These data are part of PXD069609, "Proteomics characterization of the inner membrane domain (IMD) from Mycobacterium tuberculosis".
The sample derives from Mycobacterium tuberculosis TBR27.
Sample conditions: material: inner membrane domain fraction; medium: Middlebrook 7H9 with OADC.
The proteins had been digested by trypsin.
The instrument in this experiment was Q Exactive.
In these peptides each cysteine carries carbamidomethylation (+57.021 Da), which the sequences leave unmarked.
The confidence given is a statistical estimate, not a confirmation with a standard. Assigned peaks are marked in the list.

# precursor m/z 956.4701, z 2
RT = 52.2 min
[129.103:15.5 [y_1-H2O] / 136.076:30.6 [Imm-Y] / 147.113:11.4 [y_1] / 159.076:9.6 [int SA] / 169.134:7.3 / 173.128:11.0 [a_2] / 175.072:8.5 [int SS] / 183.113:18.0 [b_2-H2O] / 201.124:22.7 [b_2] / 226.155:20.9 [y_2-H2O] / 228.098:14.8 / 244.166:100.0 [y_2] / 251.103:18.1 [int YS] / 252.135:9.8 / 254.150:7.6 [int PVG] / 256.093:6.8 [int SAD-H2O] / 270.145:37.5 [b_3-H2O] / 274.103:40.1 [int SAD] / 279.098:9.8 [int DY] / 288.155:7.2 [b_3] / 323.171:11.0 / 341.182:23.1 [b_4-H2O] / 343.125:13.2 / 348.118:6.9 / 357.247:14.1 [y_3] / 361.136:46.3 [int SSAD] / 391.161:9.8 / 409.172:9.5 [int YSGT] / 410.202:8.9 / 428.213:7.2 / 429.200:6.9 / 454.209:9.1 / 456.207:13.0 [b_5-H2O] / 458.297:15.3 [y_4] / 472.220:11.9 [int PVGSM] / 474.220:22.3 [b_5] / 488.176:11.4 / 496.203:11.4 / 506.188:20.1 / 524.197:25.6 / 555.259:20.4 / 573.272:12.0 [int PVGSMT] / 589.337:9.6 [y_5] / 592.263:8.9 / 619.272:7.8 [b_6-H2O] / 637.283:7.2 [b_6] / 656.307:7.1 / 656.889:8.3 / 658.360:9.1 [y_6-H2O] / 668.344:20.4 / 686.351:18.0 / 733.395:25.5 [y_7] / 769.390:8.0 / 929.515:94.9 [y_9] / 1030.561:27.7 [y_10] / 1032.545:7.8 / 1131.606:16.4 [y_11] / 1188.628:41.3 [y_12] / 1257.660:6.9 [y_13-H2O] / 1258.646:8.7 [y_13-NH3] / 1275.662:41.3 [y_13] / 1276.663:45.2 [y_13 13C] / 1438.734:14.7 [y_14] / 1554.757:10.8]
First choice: ISSADYSGTTPVGSMTLPK [firm]
Mods: none
Formula: C82H134N20O30S
Backbone bonds with an ion: 14 of 18
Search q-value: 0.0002
Taxon: Mycobacterium tuberculosis
Precursor neutral mass: 1910.926 Da
Order taken from the database: I1-S2, A4-D5, P11-V12, G13-S14